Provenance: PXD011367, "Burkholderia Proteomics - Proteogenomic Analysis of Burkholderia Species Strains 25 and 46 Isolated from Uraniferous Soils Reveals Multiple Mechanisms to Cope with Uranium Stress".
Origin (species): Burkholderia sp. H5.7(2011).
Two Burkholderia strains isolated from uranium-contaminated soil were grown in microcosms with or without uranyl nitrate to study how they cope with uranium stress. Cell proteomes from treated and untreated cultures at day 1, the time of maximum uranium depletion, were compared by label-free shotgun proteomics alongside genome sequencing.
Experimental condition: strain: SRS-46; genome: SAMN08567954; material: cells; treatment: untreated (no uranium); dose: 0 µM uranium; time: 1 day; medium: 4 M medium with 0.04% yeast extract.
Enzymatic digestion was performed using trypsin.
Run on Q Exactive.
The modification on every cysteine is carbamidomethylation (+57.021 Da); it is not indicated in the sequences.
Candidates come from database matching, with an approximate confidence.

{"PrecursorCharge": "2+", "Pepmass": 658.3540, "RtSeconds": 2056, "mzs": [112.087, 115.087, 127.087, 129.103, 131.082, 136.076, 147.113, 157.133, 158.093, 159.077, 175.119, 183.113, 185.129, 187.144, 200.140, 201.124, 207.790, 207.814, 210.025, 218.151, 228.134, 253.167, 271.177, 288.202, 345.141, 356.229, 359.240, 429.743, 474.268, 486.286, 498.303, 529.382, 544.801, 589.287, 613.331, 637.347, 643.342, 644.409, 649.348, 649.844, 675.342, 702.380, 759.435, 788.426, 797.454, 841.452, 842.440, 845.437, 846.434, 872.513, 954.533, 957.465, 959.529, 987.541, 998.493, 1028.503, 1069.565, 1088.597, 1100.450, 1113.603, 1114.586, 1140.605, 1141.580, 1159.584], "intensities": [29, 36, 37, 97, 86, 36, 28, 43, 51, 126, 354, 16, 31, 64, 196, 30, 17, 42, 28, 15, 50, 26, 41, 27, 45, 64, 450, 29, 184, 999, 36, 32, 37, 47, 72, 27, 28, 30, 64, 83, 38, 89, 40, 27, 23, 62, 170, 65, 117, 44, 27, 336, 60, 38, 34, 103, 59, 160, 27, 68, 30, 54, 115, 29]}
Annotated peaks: imm R-NH3 112.087; a2 131.082; internal AL-CO 157.133; y1-NH3 158.093; b2 159.077; y1 175.119; internal AL 185.129; y2-NH3 271.177; y2 288.202; b4 345.141; y3 359.240; y7++ 429.743; y4 474.268; y8++ 486.286; internal DLRL 498.303; y5 589.287; prec-H2O++ 649.348; prec-NH3++ 649.844; y6 702.380; y7-NH3 841.452; b8 842.440; y8-NH3 954.533; b9 957.465; b10 1028.503; y9-NH3 1069.565; y10-NH3 1140.605; b11 1141.580
Proposed peptide: SAADLRLDDALR, 0.99
Mods: none | Chemical formula: C54H94N18O20 | Calculated mass: 1314.6892 Da | Error: +3.2 ppm | Matched intensity: 67% | Cleavages seen: 9 of 11 | Order not shown by the fragments: S1-A2, A3-D4